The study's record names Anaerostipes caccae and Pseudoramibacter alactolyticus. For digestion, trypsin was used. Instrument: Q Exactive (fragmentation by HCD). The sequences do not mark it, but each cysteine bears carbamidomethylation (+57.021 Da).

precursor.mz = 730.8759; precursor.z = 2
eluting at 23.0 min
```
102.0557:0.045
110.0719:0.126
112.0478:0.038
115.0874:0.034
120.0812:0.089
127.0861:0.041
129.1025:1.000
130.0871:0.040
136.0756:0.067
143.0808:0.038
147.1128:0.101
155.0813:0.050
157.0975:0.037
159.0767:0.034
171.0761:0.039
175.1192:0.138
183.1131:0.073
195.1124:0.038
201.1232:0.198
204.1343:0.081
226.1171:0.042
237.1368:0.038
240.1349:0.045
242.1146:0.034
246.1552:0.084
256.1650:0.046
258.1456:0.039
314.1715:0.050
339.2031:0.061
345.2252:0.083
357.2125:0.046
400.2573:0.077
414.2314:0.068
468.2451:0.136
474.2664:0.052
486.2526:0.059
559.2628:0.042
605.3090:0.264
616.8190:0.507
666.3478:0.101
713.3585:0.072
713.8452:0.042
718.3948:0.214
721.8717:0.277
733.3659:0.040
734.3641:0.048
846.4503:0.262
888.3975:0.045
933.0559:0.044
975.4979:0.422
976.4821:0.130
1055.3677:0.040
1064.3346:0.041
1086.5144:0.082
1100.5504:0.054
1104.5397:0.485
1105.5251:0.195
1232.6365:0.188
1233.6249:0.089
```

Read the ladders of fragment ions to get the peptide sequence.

The precursor, m/z 730.8759 with charge state 2+, has neutral mass 1459.737 Da.

From a start of water plus a proton (19.018), the y ions read from the C-terminal end:
y1 175.1192: +156.1014 = R
y2 246.1552: +71.0360 = A
y3 345.2252: +99.0700 = V
y4 474.2664: +129.0412 = E
y5 605.3090: +131.0426 = M
y6 718.3948: +113.0858 = L/I
y7 846.4503: +128.0555 = Q
y8 975.4979: +129.0476 = E
y9 1104.5397: +129.0418 = E
y10 1232.6365: +128.0968 = K
MH+ - last y ion: 228.11 = maybe D + L/I, or E + V, or M + P; order not shown

Series: b; read from: N-terminus; start: a proton (1.007):
b(n) 357.2125: +356.2052 = a gap that this step does not resolve
b(n) 486.2526: +129.0401 = E

Putting the steps together: [228.11]KEEQLMEVAR. This is not a full sequence. Any L could be I.

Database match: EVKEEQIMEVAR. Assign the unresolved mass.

EV weighs 228.111, for the gap of 228.11.
Its calculated mass is 1459.734 Da, and the precursor gives 1459.737.

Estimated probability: 0.99
Interpreted peaks:
mz,ion
175.1192,y1
246.1552,y2
345.2252,y3
474.2664,y4
605.3090,y5
718.3948,y6
846.4503,y7
975.4979,y8
1104.5397,y9
1232.6365,y10
616.8190,y10++
666.3478,y11++
357.2125,b3
486.2526,b4
1086.5144,y9-H2O
339.2031,b3-H2O
468.2451,b4-H2O
102.0557,a1
201.1232,a2
721.8717,prec-H2O++
240.1349,int(KE-H2O)
258.1456,int(KE)